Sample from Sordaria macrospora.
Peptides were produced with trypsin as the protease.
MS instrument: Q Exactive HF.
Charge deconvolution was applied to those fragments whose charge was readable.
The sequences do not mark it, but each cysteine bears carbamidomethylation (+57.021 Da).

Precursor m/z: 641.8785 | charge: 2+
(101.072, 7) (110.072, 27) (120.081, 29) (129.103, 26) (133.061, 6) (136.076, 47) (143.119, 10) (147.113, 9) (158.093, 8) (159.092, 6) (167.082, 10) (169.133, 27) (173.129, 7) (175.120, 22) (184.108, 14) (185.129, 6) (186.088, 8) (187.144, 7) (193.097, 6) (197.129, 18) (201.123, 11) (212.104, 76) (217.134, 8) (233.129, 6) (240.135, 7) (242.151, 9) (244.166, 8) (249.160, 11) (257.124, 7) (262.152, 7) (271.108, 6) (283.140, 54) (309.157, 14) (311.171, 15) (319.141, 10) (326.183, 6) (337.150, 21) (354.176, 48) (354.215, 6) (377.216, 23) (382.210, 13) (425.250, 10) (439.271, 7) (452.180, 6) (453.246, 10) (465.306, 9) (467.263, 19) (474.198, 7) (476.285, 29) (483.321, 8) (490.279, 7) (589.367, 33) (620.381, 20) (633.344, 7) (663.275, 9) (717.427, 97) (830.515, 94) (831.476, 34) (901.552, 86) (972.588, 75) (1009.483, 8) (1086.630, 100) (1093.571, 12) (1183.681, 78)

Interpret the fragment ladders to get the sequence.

Precursor at m/z 641.8785 and 2+, hence neutral mass 1281.742 Da.

Beginning at water plus a proton (19.018), read the y ions from the C-terminus:
y1 175.120: +156.102 = R
y3 377.216: +202.096 = tentatively A + M, or T + T, order unknown
y4 476.285: +99.069 = V
y5 589.367: +113.082 = L/I
y6 717.427: +128.060 = Q
y7 830.515: +113.088 = L/I
y8 901.552: +71.037 = A
y9 972.588: +71.036 = A
y10 1086.630: +114.042 = N
y11 1183.681: +97.051 = P
From the end of the y ladder to the whole peptide (MH+): 99.07 = V

Beginning at a proton (1.007), read the b ions from the N-terminus:
b2 197.129: +196.122 = tentatively P + V, order unknown
b3 311.171: +114.042 = N
b4 382.210: +71.039 = A
b5 453.246: +71.036 = A

What the steps support is VPNAALQLV(202.096 Da)R; they leave the rest open. L is written for L/I.

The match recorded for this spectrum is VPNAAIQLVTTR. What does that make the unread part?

- TT: calculated 202.095, observed 202.096
The peptide's calculated mass is 1281.740 Da.

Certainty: near certain, 99%
Ions assigned: 1086.630: y10, 717.427: y6, 830.515: y7, 901.552: y8, 1183.681: y11, 212.104: PN internal, 972.588: y9, 283.140: PNA internal, 354.176: PNAA internal, 589.367: y5, 476.285: y4, 169.133: a2, 377.216: y3, 175.120: y1, 467.263: PNAAI internal, 197.129: b2, 311.171: b3, 184.108: PN-CO internal, 382.210: b4, 201.123: VT internal, 453.246: b5, 425.250: a5, 242.151: IQ internal, 158.093: y1-NH3, 186.088: NA internal, 101.072: Q immonium, 257.124: NAA internal, 173.129: VT-CO internal, 354.215: a4, 185.129: AI internal